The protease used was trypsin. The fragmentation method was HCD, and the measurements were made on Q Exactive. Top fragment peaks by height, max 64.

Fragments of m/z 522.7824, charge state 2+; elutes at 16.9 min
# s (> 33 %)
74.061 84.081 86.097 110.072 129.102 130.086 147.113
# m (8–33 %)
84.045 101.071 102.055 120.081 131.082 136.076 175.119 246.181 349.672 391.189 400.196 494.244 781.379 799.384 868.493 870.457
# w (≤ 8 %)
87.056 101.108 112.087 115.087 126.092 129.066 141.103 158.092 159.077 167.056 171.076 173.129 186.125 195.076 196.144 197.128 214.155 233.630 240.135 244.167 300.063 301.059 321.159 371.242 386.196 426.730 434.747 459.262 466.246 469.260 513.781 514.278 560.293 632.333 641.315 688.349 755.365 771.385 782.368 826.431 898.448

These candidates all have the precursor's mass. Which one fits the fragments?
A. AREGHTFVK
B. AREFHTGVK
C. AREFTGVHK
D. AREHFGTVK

D - AREHFGTVK.

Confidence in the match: 0.99
Labelled peaks:
- 129.102: y1-H2O
- 84.081: imm(K-NH3)
- 110.072: imm(H)
- 147.113: y1
- 74.061: imm(T)
- 130.086: y1-NH3
- 391.189: b7-H2O++
- 349.672: b6++
- 120.081: imm(F)
- 84.045: imm(E-H2O)
- 870.457: a8
- 494.244: b4
- 102.055: imm(E)
- 400.196: b7++
- 799.384: b7
- 781.379: b7-H2O
- 246.181: y2
- 898.448: b8
- 771.385: a7
- 112.087: imm(R-NH3)
- 101.108: imm(K)
- 513.781: parent-H2O++
- 321.159: b5++
- 641.315: b5